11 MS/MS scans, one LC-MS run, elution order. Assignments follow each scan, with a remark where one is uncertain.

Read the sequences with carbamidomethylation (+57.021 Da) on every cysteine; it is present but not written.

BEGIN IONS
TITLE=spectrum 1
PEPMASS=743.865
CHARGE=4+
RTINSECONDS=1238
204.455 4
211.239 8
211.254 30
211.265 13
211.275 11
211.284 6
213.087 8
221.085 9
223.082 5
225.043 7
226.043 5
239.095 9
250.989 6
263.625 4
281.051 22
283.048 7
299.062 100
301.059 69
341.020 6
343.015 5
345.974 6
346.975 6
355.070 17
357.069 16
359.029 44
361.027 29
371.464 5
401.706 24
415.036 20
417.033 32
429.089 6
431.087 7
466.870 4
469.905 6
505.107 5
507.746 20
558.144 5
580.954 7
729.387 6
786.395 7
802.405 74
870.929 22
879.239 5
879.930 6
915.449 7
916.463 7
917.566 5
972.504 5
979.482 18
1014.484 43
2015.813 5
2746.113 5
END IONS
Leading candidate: TRETGAIKDPGQTSAGSTAQPDPSTEAAAR at M+1
How sure: low, 60%
Could also be: nothing close
Fragment annotation: 401.71 y(8) 2+; 507.75 y(10) 2+; 729.39 b(7); 802.41 y(8); 870.93 b(18)-H2O 2+; 879.93 b(18) 2+; 915.45 b(19) 2+; 972.50 b(9); 979.48 b(20) 2+; 1014.48 y(10)

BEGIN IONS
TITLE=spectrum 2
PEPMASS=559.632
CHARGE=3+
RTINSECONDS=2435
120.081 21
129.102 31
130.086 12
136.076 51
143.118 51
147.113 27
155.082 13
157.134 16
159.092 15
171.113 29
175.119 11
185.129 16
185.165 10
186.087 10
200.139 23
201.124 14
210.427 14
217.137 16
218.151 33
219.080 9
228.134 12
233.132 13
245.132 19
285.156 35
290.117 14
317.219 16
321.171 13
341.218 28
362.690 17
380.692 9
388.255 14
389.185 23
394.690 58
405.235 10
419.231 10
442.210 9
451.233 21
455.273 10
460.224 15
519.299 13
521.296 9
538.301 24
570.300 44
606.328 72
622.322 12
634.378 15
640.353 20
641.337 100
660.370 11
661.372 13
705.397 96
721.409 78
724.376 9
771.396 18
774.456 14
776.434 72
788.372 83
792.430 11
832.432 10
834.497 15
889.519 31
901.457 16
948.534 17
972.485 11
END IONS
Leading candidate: GRLGAN[Deamidated]AM[Oxidation]LAVSMAVAK
How sure: high, 99%
Could also be: nothing close
Theoretical neutral mass: 1675.8749 Da; Species: Cupriavidus necator
Fragment annotation: 129.10 y(1)-H2O; 130.09 y(1)-NH3; 143.12 int(LG-CO); 147.11 y(1); 157.13 int(LA-CO); 171.11 int(LG); 185.13 int(LA); 200.14 y(2)-H2O; 201.12 y(2)-NH3; 218.15 y(2); 219.08 int(AM[Oxidation]); 290.12 int(SMA); 317.22 y(3); 321.17 b(7) 2+; 388.26 y(4); 389.19 int(AVSM); 394.69 b(8) 2+; 451.23 b(9) 2+; 455.27 b(5); 519.30 y(5); 538.30 precursor-CH4SO 3+; 570.30 b(6); 606.33 y(6); 641.34 b(7); 705.40 y(7); 724.38 b(8)-CH4SO; 776.43 y(8); 788.37 b(8); 889.52 y(9); 901.46 b(9); 972.49 b(10)

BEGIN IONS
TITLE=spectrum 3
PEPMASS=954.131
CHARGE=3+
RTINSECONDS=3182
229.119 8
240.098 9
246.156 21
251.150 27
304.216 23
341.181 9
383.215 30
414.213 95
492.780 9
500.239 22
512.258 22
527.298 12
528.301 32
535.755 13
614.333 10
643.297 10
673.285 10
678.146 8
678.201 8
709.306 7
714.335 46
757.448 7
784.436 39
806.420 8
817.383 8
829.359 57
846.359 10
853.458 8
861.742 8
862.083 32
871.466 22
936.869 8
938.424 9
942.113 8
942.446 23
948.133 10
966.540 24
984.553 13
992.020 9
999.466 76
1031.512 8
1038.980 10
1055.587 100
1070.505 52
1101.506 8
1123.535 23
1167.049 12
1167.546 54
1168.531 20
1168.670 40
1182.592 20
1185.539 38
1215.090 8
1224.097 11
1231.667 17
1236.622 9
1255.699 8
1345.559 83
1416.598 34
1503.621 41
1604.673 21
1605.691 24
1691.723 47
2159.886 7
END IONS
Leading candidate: YLHLSGISLAISTSACDAGLDAMEHAR at M+1
How sure: high, 99%
Could also be: nothing close
Theoretical neutral mass: 2858.3691 Da; Species: Cupriavidus necator
Fragment annotation: 229.12 int(LD); 246.16 y(2); 251.15 int(LH); 383.22 y(3); 414.21 b(3); 492.78 b(9) 2+; 500.24 y(9) 2+; 512.26 y(4); 527.30 b(4); 528.30 b(10) 2+; 535.76 y(10) 2+; 614.33 b(5); 643.30 y(5); 673.29 y(12) 2+; 714.34 y(6); 784.44 b(7); 829.36 y(7); 846.36 y(16) 2+; 853.46 b(8)-H2O; 861.74 y(25) 3+; 862.08 y(25) 3+ isotope; 871.47 b(8); 938.42 y(18) 2+; 942.45 y(8); 966.54 b(9)-H2O; 984.55 b(9); 999.47 y(9); 1055.59 b(10); 1070.51 y(10); 1123.54 y(22) 2+; 1167.05 y(23) 2+; 1167.55 y(23) 2+ isotope; 1168.67 b(11); 1185.54 y(11); 1215.09 y(24)-NH3 2+; 1255.70 b(12); 1345.56 y(12); 1416.60 y(13); 1503.62 y(14); 1604.67 y(15); 1691.72 y(16)

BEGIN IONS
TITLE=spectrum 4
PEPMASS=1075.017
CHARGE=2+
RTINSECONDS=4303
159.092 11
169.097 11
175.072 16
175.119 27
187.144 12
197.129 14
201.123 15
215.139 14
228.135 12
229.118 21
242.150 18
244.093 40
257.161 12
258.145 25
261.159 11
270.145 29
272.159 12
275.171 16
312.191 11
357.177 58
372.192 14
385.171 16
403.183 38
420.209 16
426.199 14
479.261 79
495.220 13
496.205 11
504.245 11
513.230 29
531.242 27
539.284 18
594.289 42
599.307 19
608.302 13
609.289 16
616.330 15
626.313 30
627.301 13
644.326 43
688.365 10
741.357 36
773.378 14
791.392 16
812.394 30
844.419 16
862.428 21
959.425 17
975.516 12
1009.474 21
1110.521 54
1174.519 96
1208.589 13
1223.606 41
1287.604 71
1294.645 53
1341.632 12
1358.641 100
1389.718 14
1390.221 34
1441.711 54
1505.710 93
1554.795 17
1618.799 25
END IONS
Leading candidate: SSLN[Deamidated]QLFALTNM[Oxidation]AFDGFQK
How sure: high, 99%
Could also be: nothing close
Theoretical neutral mass: 2148.0198 Da; Species: Cupriavidus necator
Fragment annotation: 175.07 b(2); 187.14 int(LT-CO); 197.13 int(LT-H2O); 201.12 int(SL); 215.14 int(LT); 229.12 int(LN[Deamidated]); 242.15 int(QL); 244.09 int(N[Deamidated]Q); 257.16 y(2)-H2O; 258.15 y(2)-NH3; 261.16 int(LF); 270.15 b(3)-H2O; 275.17 y(2); 357.18 int(LN[Deamidated]Q); 385.17 b(4)-H2O; 403.18 b(4); 479.26 y(4); 504.25 int(N[Deamidated]QLF); 513.23 b(5)-H2O; 531.24 b(5); 594.29 y(5); 616.33 a(6); 626.31 b(6)-H2O; 627.30 b(6)-NH3; 644.33 b(6); 741.36 y(6); 773.38 b(7)-H2O; 791.39 b(7); 812.39 y(7); 844.42 b(8)-H2O; 862.43 b(8); 959.43 y(8); 975.52 b(9); 1009.47 y(9)-CH4SO; 1110.52 y(10)-CH4SO; 1174.52 y(10); 1223.61 y(11)-CH4SO; 1287.60 y(11); 1294.65 y(12)-CH4SO; 1358.64 y(12); 1441.71 y(13)-CH4SO; 1505.71 y(13); 1554.80 y(14)-CH4SO; 1618.80 y(14)

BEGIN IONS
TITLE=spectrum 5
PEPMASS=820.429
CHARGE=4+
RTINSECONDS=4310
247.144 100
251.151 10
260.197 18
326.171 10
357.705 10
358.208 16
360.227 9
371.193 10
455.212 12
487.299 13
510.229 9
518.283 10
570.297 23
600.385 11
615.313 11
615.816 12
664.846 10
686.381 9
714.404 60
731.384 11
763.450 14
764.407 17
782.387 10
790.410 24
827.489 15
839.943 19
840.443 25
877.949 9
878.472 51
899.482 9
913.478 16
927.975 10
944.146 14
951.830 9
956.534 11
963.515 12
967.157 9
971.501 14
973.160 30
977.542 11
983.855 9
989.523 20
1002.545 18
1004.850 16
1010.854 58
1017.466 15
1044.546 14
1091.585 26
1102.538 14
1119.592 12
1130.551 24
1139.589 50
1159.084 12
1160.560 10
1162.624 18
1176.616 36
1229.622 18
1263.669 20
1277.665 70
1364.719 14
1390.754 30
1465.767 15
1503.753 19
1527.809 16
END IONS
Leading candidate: VAAETLCNTGLVVLAGEITTTANVDYIQIAR at M+2
How sure: fairly high, 90%
Could also be: nothing close
Theoretical neutral mass: 3275.7071 Da; Species: Cupriavidus necator
Fragment annotation: 371.19 b(4); 487.30 y(4); 600.39 y(5); 763.45 y(6); 878.47 y(7); 977.54 y(8); 1017.47 b(10); 1091.59 y(9); 1130.55 b(11); 1162.62 y(10); 1229.62 b(12); 1263.67 y(11); 1364.72 y(12); 1465.77 y(13)

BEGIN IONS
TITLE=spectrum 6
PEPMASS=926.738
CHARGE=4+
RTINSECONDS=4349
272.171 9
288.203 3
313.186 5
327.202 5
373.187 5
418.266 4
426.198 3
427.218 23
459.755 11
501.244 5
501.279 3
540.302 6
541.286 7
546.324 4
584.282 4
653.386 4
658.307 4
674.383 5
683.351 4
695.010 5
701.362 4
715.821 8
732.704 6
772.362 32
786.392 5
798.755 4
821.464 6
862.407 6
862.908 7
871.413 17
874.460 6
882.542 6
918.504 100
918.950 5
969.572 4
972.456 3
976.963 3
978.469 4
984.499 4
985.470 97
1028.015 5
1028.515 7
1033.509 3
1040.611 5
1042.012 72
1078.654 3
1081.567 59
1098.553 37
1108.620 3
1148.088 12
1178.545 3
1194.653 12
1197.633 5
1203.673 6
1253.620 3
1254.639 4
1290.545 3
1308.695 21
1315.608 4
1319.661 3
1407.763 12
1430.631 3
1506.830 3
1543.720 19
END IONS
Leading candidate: DLPEHMAALAEHDIPTIDLLVVNLYPFQQTVAK at M+2
How sure: high, 99%
Could also be: nothing close
Theoretical neutral mass: 3700.9175 Da; Species: Cupriavidus necator
Fragment annotation: 313.19 int(VVN); 327.20 int(VNL); 373.19 int(PFQ); 418.27 y(4); 427.22 int(DIPT); 459.76 y(8) 2+; 501.24 int(PFQQ); 540.30 int(PTIDL); 541.29 y(9) 2+; 546.32 y(5); 653.39 int(PTIDLL); 658.31 b(12) 2+; 674.38 y(6); 695.01 b(19) 3+; 701.36 int(PFQQTV); 715.82 b(13) 2+; 732.70 b(20) 3+; 772.36 b(14) 2+; 798.76 b(22) 3+; 862.41 b(16)-H2O 2+; 862.91 b(16)-H2O 2+ isotope; 871.41 b(16) 2+; 874.46 b(24) 3+; 918.50 y(8); 918.95 b(17)-H2O 2+; 978.47 b(9); 985.47 b(18) 2+; 1042.01 b(19) 2+; 1081.57 y(9); 1098.55 b(20) 2+; 1148.09 b(21) 2+; 1178.55 b(11); 1194.65 y(10); 1254.64 b(23) 2+; 1308.70 y(11); 1315.61 b(12); 1407.76 y(12); 1430.63 b(13); 1506.83 y(13); 1543.72 b(14)

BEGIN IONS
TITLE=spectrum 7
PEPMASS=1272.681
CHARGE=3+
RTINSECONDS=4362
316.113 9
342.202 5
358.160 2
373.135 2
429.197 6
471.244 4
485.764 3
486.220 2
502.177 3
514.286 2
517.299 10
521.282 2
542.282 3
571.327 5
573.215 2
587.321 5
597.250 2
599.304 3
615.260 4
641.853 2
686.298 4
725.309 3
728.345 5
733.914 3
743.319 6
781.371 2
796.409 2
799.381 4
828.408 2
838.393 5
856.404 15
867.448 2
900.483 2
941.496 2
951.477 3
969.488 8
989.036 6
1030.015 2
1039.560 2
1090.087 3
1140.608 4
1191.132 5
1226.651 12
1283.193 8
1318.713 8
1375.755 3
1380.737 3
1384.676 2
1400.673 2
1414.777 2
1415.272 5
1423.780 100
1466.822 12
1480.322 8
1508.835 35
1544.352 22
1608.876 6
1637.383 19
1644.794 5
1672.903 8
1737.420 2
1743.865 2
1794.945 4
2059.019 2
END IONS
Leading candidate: LIDEAGEAGLPLAIATTTTPANLDALLQAPLGADWRR at M+1
How sure: high, 99%
Could also be: nothing close
Theoretical neutral mass: 3814.0265 Da; Species: Cupriavidus necator
Fragment annotation: 316.11 int(DEA); 342.20 b(3); 358.16 int(IDE); 373.14 int(DEAG); 429.20 int(IDEA); 471.24 b(4); 485.76 y(8) 2+; 514.29 a(5); 517.30 y(3); 521.28 y(9) 2+; 542.28 b(5); 599.30 b(6); 641.85 y(11) 2+; 728.35 b(7); 733.91 y(13) 2+; 781.37 b(8)-H2O; 799.38 b(8); 828.41 a(9); 838.39 b(9)-H2O; 856.40 b(9); 941.50 a(10); 951.48 b(10)-H2O; 969.49 b(10); 989.04 y(18) 2+; 1039.56 y(19) 2+; 1090.09 y(20) 2+; 1140.61 y(21) 2+; 1191.13 y(22) 2+; 1226.65 y(23) 2+; 1283.19 y(24) 2+; 1318.71 y(25) 2+; 1414.78 y(27)-H2O 2+; 1415.27 y(27)-NH3 2+; 1423.78 y(27) 2+; 1466.82 y(13); 1480.32 y(28) 2+; 1508.84 y(29) 2+; 1544.35 y(30) 2+; 1608.88 y(31) 2+; 1637.38 y(32) 2+; 1672.90 y(33) 2+; 1737.42 y(34) 2+; 1794.95 y(35) 2+

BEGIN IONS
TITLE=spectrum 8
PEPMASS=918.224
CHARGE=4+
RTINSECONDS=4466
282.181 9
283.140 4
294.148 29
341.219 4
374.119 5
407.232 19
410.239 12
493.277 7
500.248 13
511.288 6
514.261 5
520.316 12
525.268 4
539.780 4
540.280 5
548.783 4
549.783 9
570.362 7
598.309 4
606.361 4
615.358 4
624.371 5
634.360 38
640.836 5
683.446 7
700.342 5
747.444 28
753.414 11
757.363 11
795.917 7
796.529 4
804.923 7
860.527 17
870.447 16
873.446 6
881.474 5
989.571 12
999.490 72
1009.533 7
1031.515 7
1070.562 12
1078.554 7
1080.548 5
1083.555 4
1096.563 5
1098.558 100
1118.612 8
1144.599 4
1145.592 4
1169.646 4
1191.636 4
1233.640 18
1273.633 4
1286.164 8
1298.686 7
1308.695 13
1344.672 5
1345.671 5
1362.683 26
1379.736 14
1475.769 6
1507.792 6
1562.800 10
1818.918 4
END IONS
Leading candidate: LREDWGLEVPLAQTIEGAQSIEDEELLNLIM[Oxidation]K at M+1
How sure: high, 99%
Could also be: nothing close
Theoretical neutral mass: 3667.8655 Da; Species: Cupriavidus necator
Fragment annotation: 282.18 int(PLA); 294.15 y(2); 341.22 int(LLN); 374.12 int(EDE); 407.23 y(3); 410.24 int(PLAQ); 500.25 b(8) 2+; 511.29 int(PLAQT); 514.26 b(4); 520.32 y(4); 549.78 b(9) 2+; 570.36 y(5)-CH4SO; 598.31 b(10) 2+; 624.37 int(PLAQTI); 634.36 y(5); 683.45 y(6)-CH4SO; 700.34 b(5); 747.44 y(6); 757.36 b(6); 795.92 b(14)-H2O 2+; 796.53 y(7)-CH4SO; 804.92 b(14) 2+; 860.53 y(7); 870.45 b(7); 989.57 y(8); 999.49 b(8); 1070.56 a(9); 1080.55 b(9)-H2O; 1098.56 b(9); 1118.61 y(9); 1169.65 y(10)-CH4SO; 1233.64 y(10); 1286.16 y(23) 2+; 1298.69 y(11)-CH4SO; 1308.70 b(11); 1344.67 y(11)-H2O; 1345.67 y(11)-H2O isotope; 1362.68 y(11); 1379.74 b(12); 1475.77 y(12); 1507.79 b(13); 1562.80 y(13); 1818.92 y(16)

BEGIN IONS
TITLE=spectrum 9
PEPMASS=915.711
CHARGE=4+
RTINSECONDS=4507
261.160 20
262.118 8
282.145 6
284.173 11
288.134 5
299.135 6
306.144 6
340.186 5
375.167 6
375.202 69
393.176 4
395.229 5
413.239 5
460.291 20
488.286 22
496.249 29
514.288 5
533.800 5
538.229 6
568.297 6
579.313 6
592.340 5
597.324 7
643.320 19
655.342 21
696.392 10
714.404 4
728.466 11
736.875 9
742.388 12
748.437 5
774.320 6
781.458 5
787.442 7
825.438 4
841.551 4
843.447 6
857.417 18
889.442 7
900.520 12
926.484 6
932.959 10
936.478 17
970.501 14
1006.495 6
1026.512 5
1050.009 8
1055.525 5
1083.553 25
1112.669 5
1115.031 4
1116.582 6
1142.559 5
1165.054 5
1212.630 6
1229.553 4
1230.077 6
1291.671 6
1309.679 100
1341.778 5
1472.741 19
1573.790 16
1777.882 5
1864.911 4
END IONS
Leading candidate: IFNIPTTITTVETESFSGFTYPELLDVFPDHK at M+1
How sure: high, 99%
Could also be: nothing close
Theoretical neutral mass: 3657.8130 Da; Species: Cupriavidus necator
Fragment annotation: 261.16 b(2); 262.12 int(FN); 284.17 y(2); 288.13 int(GFT-H2O); 306.14 int(GFT); 340.19 int(PEL); 375.20 b(3); 393.18 int(SGFT); 413.24 int(IPTT); 460.29 a(4); 488.29 b(4); 496.25 y(4); 514.29 int(PTTIT); 568.30 int(PELLD); 643.32 y(5); 655.34 y(11) 2+; 736.88 y(12) 2+; 742.39 y(6); 787.44 b(7); 857.42 y(7); 889.44 y(15) 2+; 900.52 b(8); 932.96 y(16) 2+; 970.50 y(8); 1006.50 y(17) 2+; 1050.01 y(18) 2+; 1165.05 y(20) 2+; 1212.63 y(10); 1291.67 y(11)-H2O; 1309.68 y(11); 1472.74 y(12); 1573.79 y(13); 1777.88 y(15); 1864.91 y(16)

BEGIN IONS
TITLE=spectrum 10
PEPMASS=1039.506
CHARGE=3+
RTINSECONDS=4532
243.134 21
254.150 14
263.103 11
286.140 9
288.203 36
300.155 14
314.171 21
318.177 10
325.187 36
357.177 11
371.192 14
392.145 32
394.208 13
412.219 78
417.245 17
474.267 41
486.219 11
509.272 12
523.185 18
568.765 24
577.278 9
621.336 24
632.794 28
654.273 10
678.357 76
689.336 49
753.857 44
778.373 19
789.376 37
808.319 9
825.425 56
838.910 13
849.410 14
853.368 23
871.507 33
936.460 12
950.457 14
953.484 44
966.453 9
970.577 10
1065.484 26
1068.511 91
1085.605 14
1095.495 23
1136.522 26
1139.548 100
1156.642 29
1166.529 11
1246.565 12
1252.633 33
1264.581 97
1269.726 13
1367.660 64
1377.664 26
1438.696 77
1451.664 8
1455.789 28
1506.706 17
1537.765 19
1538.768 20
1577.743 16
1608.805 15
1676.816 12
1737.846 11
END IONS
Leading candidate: HIADHYVVMSRGEVVARGAGASM[Oxidation]EQDGVR at M+3
How sure: low, 55%
Could also be: nothing close
Fragment annotation: 568.77 y(11) 2+; 1065.48 y(10); 1136.52 y(11)

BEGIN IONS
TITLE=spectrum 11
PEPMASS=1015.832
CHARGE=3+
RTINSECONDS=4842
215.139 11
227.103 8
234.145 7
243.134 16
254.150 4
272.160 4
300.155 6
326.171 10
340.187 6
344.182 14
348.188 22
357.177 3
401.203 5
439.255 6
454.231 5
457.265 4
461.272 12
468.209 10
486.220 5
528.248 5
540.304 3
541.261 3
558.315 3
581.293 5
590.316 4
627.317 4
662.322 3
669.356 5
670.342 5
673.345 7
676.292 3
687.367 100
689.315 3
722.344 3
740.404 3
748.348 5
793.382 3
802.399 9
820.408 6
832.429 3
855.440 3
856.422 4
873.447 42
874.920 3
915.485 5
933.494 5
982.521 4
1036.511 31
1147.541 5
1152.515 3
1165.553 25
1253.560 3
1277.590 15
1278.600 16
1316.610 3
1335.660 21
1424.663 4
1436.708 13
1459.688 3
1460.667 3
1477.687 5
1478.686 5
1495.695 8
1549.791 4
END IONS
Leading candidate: LETITDFLDNDFALTGLEYWPEINSK at M+1
How sure: high, 99%
Could also be: nothing close
Theoretical neutral mass: 3043.4702 Da
Fragment annotation: 215.14 a(2); 227.10 int(PE); 234.15 y(2); 243.13 b(2); 254.15 int(LTG-H2O); 272.16 int(LTG); 300.16 int(GLE); 326.17 b(3)-H2O; 340.19 int(PEI); 344.18 b(3); 348.19 y(3); 357.18 int(EIN); 401.20 int(TGLE); 439.26 b(4)-H2O; 454.23 int(PEIN); 457.27 b(4); 461.27 y(4); 540.30 b(5)-H2O; 541.26 int(PEINS); 558.32 b(5); 590.32 y(5); 669.36 y(6)-H2O; 670.34 y(6)-NH3; 673.35 b(6); 687.37 y(6); 802.40 b(7)-H2O; 820.41 b(7); 855.44 y(7)-H2O; 856.42 y(7)-NH3; 873.45 y(7); 915.49 b(8)-H2O; 933.49 b(8); 1036.51 y(8); 1147.54 y(9)-H2O; 1165.55 y(9); 1277.59 b(11); 1278.60 b(11) isotope; 1335.66 y(11); 1424.66 b(12); 1436.71 y(12); 1477.69 b(13)-H2O; 1478.69 b(13)-H2O isotope; 1495.70 b(13); 1549.79 y(13)

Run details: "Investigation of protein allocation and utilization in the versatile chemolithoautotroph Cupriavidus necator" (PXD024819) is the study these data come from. The sample derives from Cupriavidus necator H16. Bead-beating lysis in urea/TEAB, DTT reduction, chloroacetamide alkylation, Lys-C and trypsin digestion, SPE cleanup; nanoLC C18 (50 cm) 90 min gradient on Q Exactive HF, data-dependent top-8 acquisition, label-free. Peptides were generated by digestion with trypsin. Fragmentation by HCD; spectra measured on Q Exactive HF.